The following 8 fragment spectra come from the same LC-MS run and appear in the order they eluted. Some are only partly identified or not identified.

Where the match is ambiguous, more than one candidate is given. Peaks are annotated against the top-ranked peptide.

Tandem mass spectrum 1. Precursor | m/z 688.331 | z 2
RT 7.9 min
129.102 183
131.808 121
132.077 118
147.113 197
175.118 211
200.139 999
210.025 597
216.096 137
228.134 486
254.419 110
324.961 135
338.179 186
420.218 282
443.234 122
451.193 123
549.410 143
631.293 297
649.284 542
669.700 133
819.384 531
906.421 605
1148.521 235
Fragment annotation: y1 +R at 175.118, y4 +SSA at 420.218, y6 +NN(+0.98) at 649.284, y8 +GL at 819.384, y9 +S at 906.421, y11 +NQ at 1148.521, b2 +NL at 228.134, a2 at 200.139, int(QS) at 216.096
Suggested sequence: NLNQSGLNN(+0.98)SSAR
Confidence: likely
Could also be: NLNQSGLN(+0.98)NSSAR (unlikely)
The fragments leave the site open.

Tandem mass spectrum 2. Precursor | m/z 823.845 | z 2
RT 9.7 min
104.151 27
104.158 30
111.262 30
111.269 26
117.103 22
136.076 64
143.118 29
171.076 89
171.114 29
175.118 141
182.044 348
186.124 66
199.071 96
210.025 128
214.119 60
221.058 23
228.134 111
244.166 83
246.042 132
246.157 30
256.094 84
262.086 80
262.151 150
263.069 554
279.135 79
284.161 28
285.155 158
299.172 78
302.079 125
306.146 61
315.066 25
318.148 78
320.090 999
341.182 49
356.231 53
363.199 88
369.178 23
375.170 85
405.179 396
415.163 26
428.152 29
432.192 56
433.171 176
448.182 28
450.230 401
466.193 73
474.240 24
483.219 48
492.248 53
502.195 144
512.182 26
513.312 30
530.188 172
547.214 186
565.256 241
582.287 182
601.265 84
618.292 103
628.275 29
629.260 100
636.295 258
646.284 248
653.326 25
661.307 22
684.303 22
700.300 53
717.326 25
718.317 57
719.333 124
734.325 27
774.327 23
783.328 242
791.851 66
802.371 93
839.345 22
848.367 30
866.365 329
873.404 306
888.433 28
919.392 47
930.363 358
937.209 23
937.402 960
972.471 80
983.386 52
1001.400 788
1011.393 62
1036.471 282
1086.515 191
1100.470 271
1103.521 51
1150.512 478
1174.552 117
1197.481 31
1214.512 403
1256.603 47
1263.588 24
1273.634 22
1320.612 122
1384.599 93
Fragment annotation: y1 +R at 175.118, y2 +S at 262.151, y3 +T at 363.199, y4 +S at 450.230, y5 +D at 565.256, y6 +A at 636.295, y8 +MM(+31.99) at 930.363, y9 +A at 1001.400, y10 +V at 1100.470, y11 +N at 1214.512, b2 +DM(+15.99) at 263.069, b3 +G at 320.090, b4 +L at 433.171, b5 +N at 547.214, b6 +V at 646.284, b7 +A at 717.326, b8 +M at 848.367, b9 +M(+31.99) at 1011.393, y9-H2O at 983.386, y13-NH3++ at 684.303, b2-CH4SO at 199.071, b3-CH4SO at 256.094, b3-H2O at 302.079, b4-CH4SO at 369.178, b4-H2O at 415.163, b5-CH4SO at 483.219, b5-NH3 at 530.188, b6-CH4SO at 582.287, b6-H2O at 628.275, b6-NH3 at 629.260, b7-CH4SO at 653.326, b7-NH3 at 700.300, a4 at 405.179, a6 at 618.292, int(GL-CO) at 143.118, int(GL) at 171.114, int(NV-CO) at 186.124, int(NV) at 214.119, int(LN) at 228.134, int(GLN) at 285.155, int(M(+15.99)GL) at 318.148, int(M(+15.99)GLN) at 432.192
Suggested sequence: DM(+15.99)GLNVAMM(+31.99)ADSTSR
Confidence: likely
Could also be: DM(+15.99)GLNVAM(+31.99)MADSTSR (unlikely)
The fragments leave the site open.

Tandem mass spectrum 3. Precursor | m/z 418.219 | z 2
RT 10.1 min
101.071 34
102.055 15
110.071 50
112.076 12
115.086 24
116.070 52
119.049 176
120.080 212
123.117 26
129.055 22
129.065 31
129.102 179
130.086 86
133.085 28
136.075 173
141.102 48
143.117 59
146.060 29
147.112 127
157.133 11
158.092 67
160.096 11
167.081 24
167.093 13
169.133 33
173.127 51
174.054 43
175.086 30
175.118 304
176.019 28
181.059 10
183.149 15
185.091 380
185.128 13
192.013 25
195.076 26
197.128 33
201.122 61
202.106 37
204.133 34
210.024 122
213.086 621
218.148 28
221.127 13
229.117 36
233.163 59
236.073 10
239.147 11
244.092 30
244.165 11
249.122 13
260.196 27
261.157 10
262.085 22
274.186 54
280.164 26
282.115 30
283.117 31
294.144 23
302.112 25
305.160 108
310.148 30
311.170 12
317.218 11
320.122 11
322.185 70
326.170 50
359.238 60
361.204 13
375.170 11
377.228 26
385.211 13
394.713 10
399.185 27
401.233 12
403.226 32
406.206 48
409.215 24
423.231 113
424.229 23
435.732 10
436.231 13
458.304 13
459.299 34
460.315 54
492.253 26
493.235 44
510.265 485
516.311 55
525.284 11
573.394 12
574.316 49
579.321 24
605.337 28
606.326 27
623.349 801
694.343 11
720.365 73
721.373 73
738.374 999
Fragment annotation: y1 +R at 175.118, y2 +F at 322.185, y3 +T at 423.231, y4 +S at 510.265, y5 +L at 623.349, y6 +D at 738.374, b2 +PD at 213.086, b3 +L at 326.170, y1-NH3 at 158.092, y2-NH3 at 305.160, y3-NH3 at 406.206, y4-H2O at 492.253, y4-NH3 at 493.235, y5-H2O at 605.337, y5-NH3 at 606.326, y6-H2O at 720.365, b2-H2O at 195.076, a2 at 185.091, parent-H2O++ at 409.215, int(LS-CO) at 173.127, int(LS) at 201.122, int(TF-CO) at 221.127, int(DL) at 229.117, int(TF) at 249.122, F immonium at 120.080
Suggested sequence: PDLSTFR
Confidence: confident
Could also be: none found

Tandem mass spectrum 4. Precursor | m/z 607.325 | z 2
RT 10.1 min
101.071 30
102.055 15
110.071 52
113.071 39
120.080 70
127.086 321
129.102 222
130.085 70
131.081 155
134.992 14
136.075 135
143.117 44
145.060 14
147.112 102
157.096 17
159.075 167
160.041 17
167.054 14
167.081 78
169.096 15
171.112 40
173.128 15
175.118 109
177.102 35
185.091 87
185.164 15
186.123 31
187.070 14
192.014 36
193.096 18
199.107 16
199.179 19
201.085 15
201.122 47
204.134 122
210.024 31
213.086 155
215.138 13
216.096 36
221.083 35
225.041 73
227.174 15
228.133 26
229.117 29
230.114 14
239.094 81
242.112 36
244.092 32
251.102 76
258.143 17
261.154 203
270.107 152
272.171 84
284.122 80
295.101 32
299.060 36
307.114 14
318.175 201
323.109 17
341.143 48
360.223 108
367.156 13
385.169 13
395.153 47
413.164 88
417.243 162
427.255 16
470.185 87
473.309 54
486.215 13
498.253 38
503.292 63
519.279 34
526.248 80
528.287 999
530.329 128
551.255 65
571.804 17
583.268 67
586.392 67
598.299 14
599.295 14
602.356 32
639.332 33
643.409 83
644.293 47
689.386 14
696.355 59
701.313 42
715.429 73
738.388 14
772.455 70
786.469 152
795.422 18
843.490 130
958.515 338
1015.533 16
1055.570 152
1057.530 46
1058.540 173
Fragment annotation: y1 +K at 147.112, y2 +G at 204.134, y3 +G at 261.154, y4 +V at 360.223, y5 +I at 473.309, y6 +I at 586.392, y7 +E at 715.429, y8 +A at 786.469, y9 +D(+57.02) at 958.515, y10 +P at 1055.570, y10++ at 528.287, y11++ +S at 571.804, b2 +AS at 159.075, y1-H2O at 129.102, y1-NH3 at 130.085, y2-H2O at 186.123, y10-H2O++ at 519.279, a2 at 131.081, a3 at 228.133, int(PD(+57.02)A) at 341.143, int(AEII) at 427.255, int(PD(+57.02)AE) at 470.185, int(D(+57.02)AEI) at 486.215, int(PD(+57.02)AEI) at 583.268, int(PD(+57.02)AEII) at 696.355, E immonium at 102.055
Suggested sequence: ASPD(+57.02)AEIIVGGK
Confidence: unlikely
Could also be: ASPDAE(+57.02)IIVGGK (unlikely)
The fragments leave the site open.

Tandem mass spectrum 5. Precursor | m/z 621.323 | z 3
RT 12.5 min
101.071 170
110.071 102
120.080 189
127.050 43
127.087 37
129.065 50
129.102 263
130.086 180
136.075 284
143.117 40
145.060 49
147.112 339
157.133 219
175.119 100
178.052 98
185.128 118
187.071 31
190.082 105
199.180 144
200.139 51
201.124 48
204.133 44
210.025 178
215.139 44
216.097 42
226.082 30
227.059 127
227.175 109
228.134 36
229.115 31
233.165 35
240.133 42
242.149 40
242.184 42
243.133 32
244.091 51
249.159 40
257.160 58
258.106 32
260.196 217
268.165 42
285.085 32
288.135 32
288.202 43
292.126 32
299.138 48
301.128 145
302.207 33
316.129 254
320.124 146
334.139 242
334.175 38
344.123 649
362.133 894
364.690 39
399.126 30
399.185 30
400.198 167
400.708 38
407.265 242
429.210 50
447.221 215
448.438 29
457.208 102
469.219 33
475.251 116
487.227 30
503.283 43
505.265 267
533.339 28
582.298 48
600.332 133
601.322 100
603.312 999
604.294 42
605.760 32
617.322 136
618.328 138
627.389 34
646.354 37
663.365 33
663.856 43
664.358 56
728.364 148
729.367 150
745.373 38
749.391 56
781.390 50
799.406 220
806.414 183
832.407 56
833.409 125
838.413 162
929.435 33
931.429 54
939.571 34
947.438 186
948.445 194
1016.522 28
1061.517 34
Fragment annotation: y1 +K at 147.112, y2 +L at 260.196, y4 +NE at 503.283, y5 +N at 617.322, y6 +Q at 745.373, y7 +S at 832.407, y8 +D at 947.438, b2 +YH at 301.128, b3 +V at 400.198, b4 +S at 487.227, b6 +IQ at 728.364, b6++ at 364.690, b7 +A at 799.406, y1-H2O at 129.102, y1-NH3 at 130.086, y2-H2O at 242.184, y8-H2O at 929.435, b4-H2O at 469.219, b5-H2O at 582.298, b7-H2O at 781.390, b9-H2O++ at 505.265, Q immonium at 101.071, H immonium at 110.071, Y immonium at 136.075, y5 isotope at 618.328, b6 isotope at 729.367, y7 isotope at 833.409, y8 isotope at 948.445
Suggested sequence: YHVSIQALDSQNNELK at M+3
Confidence: probable
Could also be: none found

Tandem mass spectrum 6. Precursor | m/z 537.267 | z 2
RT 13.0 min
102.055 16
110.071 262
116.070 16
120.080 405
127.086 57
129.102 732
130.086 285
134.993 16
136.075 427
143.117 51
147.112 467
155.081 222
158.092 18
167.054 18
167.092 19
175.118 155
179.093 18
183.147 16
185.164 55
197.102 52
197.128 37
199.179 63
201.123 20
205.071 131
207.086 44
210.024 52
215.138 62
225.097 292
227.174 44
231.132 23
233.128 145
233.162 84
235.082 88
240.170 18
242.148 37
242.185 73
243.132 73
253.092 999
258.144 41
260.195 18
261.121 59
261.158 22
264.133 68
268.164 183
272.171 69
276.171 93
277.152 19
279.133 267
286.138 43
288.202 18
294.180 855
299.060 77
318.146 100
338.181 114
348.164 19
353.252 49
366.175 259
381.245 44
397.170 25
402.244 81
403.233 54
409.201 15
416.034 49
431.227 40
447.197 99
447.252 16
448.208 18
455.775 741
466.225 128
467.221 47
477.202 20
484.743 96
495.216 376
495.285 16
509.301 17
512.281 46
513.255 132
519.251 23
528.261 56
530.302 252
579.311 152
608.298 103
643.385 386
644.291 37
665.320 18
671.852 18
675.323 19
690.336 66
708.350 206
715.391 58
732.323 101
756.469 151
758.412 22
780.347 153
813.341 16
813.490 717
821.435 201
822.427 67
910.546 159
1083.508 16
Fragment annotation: y1 +K at 147.112, y2 +F at 294.180, y3 +D at 409.201, y4 +G at 466.225, y5 +I at 579.311, y6 +E at 708.350, y7 +I at 821.435, b2 +(+27.99)-SH at 253.092, b3 +I at 366.175, b4 +E at 495.216, b5 +I at 608.298, b6 +G at 665.320, b7 +D at 780.347, y1-H2O at 129.102, y1-NH3 at 130.086, y2-H2O at 276.171, y2-NH3 at 277.152, y6-H2O at 690.336, b2-H2O at 235.082, b3-H2O at 348.164, b4-H2O at 477.202, a2 at 225.097, a3 at 338.181, a4 at 467.221, parent-H2O++ at 528.261, int(IE-CO) at 215.138, int(IE) at 243.132, int(IGD) at 286.138, E immonium at 102.055, H immonium at 110.071, F immonium at 120.080
Suggested sequence: (+27.99)-SHIEIGDFK
Confidence: likely
Could also be: S(+27.99)HIEIGDFK (unlikely)
The fragments leave the site open.

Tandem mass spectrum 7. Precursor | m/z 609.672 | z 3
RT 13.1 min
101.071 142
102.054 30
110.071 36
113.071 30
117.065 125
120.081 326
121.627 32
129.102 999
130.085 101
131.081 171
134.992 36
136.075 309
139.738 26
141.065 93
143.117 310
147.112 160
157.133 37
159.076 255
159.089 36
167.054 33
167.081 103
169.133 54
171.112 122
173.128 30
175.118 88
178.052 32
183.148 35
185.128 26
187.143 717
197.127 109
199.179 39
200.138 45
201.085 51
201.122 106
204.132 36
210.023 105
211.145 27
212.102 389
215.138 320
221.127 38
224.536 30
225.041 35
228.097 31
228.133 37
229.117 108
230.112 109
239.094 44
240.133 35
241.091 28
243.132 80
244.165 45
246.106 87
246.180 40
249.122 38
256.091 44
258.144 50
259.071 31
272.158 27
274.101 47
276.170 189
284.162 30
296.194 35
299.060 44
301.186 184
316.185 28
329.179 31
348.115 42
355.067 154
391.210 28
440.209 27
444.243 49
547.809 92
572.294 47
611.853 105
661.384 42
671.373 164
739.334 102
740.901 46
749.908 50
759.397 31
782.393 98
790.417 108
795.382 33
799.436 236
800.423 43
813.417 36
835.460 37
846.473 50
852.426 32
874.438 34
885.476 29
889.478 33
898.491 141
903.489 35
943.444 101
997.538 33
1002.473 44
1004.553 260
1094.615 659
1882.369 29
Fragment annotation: y1 +K at 147.112, y2 +P at 244.165, y3 +G at 301.186, y4 +E(+14.02) at 444.243, y5 +Q at 572.294, y6 +V at 671.373, y7 +Q at 799.436, y8 +V at 898.491, y10 +PV at 1094.615, y10++ at 547.809, y11++ +K at 611.853, y13++ +EF at 749.908, b2 +AS at 159.076, b3 +A at 230.112, b4 +V at 329.179, y1-H2O at 129.102, y1-NH3 at 130.085, y3-NH3 at 284.162, y7-NH3 at 782.393, y7-H2O++ at 391.210, y13-H2O++ at 740.901, b2-H2O at 141.065, b3-H2O at 212.102, b5-H2O at 440.209, b8-NH3 at 813.417, a2 at 131.081, int(SAV-H2O) at 240.133, int(SAV) at 258.144, int(PVV) at 296.194, Q immonium at 101.071, E immonium at 102.054, F immonium at 120.081
Suggested sequence: ASAVEFKPVVQVQE(+14.02)GPK
Confidence: probable
Could also be: none found

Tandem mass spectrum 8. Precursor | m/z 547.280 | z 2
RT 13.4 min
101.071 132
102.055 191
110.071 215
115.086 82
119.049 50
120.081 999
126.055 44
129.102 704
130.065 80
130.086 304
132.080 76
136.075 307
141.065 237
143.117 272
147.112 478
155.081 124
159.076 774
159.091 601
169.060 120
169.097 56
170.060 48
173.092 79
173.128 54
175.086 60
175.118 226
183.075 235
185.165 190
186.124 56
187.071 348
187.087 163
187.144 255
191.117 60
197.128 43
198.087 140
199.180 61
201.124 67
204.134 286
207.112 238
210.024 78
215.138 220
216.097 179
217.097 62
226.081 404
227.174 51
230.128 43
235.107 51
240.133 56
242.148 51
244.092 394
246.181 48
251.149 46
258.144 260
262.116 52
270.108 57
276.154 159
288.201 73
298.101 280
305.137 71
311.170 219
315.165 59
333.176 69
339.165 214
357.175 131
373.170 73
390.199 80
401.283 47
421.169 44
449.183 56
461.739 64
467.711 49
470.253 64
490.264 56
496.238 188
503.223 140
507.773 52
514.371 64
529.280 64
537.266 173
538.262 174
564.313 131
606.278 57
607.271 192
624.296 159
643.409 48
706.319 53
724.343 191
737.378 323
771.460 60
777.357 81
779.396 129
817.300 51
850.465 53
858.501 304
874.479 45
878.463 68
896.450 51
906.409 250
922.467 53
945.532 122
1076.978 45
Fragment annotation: y1 +K at 147.112, y2 +G at 204.134, y3 +E at 333.176, y4 +Y at 496.238, y5 +Q at 624.296, y6 +I at 737.378, y7 +L at 850.465, b3 +(+27.99)-GGT at 244.092, b4 +L at 357.175, b5 +I at 470.253, y1-H2O at 129.102, y1-NH3 at 130.086, y2-H2O at 186.124, y3-H2O at 315.165, y5-NH3 at 607.271, b3-H2O at 226.081, b4-H2O at 339.165, a3 at 216.097, int(QYE) at 421.169, Q immonium at 101.071, E immonium at 102.055, Y immonium at 136.075
Suggested sequence: (+27.99)-GGTLIQYEGK
Confidence: probable
Could also be: none found

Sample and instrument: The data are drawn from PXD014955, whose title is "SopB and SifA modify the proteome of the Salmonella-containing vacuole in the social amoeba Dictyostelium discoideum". The study's record names Dictyostelium discoideum and Salmonella enterica subsp. enterica serovar Typhimurium str. 14028S. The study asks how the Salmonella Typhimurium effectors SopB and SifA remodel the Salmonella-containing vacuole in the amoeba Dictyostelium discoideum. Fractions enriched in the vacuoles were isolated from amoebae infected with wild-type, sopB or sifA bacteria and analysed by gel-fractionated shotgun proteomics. Sample conditions: fraction: gel slice 5. Enzyme: trypsin. Spectra were acquired by HCD fragmentation; the instrument was Q Exactive.